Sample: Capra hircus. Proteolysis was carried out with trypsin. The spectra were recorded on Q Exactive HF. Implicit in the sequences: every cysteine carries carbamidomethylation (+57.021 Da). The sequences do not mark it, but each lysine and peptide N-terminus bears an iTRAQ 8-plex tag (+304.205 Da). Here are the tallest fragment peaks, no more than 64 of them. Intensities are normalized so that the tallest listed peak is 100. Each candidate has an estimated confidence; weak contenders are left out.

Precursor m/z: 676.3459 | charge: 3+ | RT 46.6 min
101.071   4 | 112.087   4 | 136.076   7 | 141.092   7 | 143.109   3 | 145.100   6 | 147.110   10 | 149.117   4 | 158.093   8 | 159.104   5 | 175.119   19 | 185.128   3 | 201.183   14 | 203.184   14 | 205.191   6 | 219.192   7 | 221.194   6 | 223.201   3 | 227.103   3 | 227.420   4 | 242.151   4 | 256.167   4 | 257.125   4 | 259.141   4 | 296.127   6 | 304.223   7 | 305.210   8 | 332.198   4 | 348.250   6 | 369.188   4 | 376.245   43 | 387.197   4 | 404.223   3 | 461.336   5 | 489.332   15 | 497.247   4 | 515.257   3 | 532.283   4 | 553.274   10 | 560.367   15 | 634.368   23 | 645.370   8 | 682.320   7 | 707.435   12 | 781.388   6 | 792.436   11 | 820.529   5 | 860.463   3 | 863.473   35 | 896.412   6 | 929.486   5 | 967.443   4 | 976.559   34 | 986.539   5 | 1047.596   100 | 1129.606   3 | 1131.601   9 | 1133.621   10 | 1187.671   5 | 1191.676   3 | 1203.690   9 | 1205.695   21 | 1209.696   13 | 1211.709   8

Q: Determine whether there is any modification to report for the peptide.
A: Nope.

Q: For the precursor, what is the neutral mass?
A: 2026.016 Da, which is the difference m/z − 1.00728 multiplied by 3.

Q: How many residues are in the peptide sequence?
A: 16 residues in total.

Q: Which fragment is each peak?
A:
175.119	y1
553.274	y5
682.320	y6
781.388	y7
896.412	y8
967.443	y9
634.368	b3
860.463	b5
1131.601	b8
158.093	y1-NH3
929.486	b6-H2O
112.087	R-NH3 immonium
136.076	Y immonium

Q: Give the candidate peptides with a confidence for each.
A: TLDPESLADVEGAYSR
Conf.: 99%
Apparently also in the isolation window: AIAFLQQTR, 2+, precursor 676.40. Ions: y3 404.223, b2 489.332, y4 532.283, y5 645.370, b4 707.435, y6 792.436, b5 820.529, y7 863.473, y8 976.559